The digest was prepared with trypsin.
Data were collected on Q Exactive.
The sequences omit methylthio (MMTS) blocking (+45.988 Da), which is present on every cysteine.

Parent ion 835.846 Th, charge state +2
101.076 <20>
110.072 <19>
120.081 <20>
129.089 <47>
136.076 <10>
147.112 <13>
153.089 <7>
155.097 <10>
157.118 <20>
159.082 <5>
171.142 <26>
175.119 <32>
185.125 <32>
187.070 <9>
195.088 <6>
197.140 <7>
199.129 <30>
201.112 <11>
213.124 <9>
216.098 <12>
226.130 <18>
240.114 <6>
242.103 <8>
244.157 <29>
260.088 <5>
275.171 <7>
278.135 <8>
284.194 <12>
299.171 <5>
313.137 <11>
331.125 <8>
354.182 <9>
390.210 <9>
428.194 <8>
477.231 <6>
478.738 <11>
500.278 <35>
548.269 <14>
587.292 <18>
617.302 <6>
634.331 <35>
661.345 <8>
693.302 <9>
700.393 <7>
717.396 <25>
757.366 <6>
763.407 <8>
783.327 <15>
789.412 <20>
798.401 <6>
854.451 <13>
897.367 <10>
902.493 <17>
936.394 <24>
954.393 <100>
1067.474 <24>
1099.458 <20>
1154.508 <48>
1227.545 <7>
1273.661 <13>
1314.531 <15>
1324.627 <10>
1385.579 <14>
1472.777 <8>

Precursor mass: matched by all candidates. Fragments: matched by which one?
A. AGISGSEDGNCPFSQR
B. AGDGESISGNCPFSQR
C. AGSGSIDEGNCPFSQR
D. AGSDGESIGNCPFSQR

D, AGSDGESIGNCPFSQR. b and y ions that find a matching peak: 6 for A, 7 for B, 7 for C and 10 for D.

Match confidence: secure
Ion assignments:
m/z 120.081: F immonium
m/z 175.119: y1
m/z 216.098: b3
m/z 260.088: internal-GSD
m/z 331.125: b4
m/z 390.210: y3
m/z 617.302: y5-NH3
m/z 634.331: y5
m/z 783.327: y6
m/z 897.367: y7
m/z 954.393: y8
m/z 1067.474: y9
m/z 1154.508: y10
Looks chimeric with: VVAQSGNIIAGIANESK [z=2] - y1 147.112, y4 477.231, y5 548.269, y8 789.412, y9 902.493, y15 1472.777